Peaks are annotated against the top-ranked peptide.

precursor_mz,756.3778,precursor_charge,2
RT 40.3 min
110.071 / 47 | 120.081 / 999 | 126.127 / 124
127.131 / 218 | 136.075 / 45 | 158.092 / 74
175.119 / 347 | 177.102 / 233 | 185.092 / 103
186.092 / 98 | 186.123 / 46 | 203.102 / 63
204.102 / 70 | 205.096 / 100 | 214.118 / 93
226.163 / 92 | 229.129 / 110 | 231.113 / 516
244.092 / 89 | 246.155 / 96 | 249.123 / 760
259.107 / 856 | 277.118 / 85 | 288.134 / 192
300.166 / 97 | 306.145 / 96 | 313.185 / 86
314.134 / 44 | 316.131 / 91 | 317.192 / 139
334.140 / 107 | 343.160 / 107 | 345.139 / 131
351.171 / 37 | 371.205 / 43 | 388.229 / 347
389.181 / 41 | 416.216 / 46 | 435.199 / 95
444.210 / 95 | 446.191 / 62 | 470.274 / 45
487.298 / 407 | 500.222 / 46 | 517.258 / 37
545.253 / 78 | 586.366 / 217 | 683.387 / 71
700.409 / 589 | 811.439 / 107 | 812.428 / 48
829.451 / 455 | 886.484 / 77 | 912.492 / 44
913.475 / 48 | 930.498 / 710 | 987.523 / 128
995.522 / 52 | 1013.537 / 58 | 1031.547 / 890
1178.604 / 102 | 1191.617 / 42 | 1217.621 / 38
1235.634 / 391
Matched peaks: 120.081 immonium F, 158.092 y1-NH3, 175.119 y1, 177.102 int. FG-CO, 185.092 int. TT-H2O, 186.123 int. NV-CO, 203.102 int. TT, 205.096 int. FG, 214.118 int. NV, 229.129 y2-NH3, 244.092 int. EN, 246.155 y2, 249.123 a2, 259.107 b2-H2O, 277.118 b2, 300.166 y3-NH3, 306.145 a3, 313.185 int. NVV, 316.131 b3-H2O, 317.192 y3, 334.140 b3, 343.160 int. ENV, 345.139 int. TEN, 371.205 y4-NH3, 388.229 y4, 444.210 int. TENV, 470.274 y5-NH3, 487.298 y5, 586.366 y6, 683.387 y7-NH3, 700.409 y7, 811.439 y8-H2O, 812.428 y8-NH3, 829.451 y8, 912.492 y9-H2O, 913.475 y9-NH3, 930.498 y9, 1013.537 y10-H2O, 1031.547 y10, 1178.604 y11, 1217.621 y12-H2O, 1235.634 y12
Top hit: EFGFTTENVVAAAR (0.99)
PTMs: none | Elemental formula: C67H102N18O22 | From protein: Transketolase (KCV87_29525, A0AA45R7L6) | Species: Actinosynnema pretiosum | Observed mass: 1510.741 Da | Order not shown by the fragments: E1-F2

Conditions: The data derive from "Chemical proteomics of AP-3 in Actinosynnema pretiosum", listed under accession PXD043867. This sample is of Actinosynnema pretiosum origin. Peptides were generated by digestion with trypsin. Fragmentation: HCD; instrument: Orbitrap Fusion Lumos.